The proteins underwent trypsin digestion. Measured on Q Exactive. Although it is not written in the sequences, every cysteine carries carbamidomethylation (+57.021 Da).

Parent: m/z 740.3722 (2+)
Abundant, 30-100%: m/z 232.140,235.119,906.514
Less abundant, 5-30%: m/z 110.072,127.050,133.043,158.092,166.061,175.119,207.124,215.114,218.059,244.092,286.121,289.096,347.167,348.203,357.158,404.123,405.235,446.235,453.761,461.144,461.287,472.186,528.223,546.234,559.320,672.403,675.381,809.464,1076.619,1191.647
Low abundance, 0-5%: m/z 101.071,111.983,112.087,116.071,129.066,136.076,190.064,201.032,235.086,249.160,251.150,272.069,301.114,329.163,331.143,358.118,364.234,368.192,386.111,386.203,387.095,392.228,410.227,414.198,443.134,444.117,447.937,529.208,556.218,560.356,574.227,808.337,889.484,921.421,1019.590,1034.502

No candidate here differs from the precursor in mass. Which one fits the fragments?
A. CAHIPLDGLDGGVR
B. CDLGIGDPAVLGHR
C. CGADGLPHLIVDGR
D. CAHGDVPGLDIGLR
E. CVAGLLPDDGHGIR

The answer is CGADGLPHLIVDGR, option C. Compare the matched b and y ions: 1 for A, 1 for B, 21 for C, 1 for D and 2 for E.

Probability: 99%
Peak identities:
  101.071 int. GA-CO
  110.072 Imm-H
  112.087 Imm-R-NH3
  129.066 int. GA
  133.043 a1
  158.092 y1-NH3
  175.119 y1
  190.064 a2
  207.124 int. PH-CO
  215.114 y2-NH3
  218.059 b2
  232.140 y2
  235.119 int. PH
  244.092 int. GAD
  251.150 int. HL
  289.096 b3
  301.114 int. GADG
  347.167 y3
  348.203 int. LPH
  364.234 int. HLI
  386.111 b4-H2O
  404.123 b4
  405.235 y7++
  443.134 b5-H2O
  446.235 y4
  453.761 y8++
  461.144 b5
  461.287 int. LPHL
  546.234 a6
  556.218 b6-H2O
  559.320 y5
  560.356 int. PHLIV
  574.227 b6
  672.403 y6
  675.381 int. PHLIVD
  808.337 b8
  809.464 y7
  889.484 y8-NH3
  906.514 y8
  921.421 b9
  1019.590 y9
  1034.502 b10
  1076.619 y10
  1191.647 y11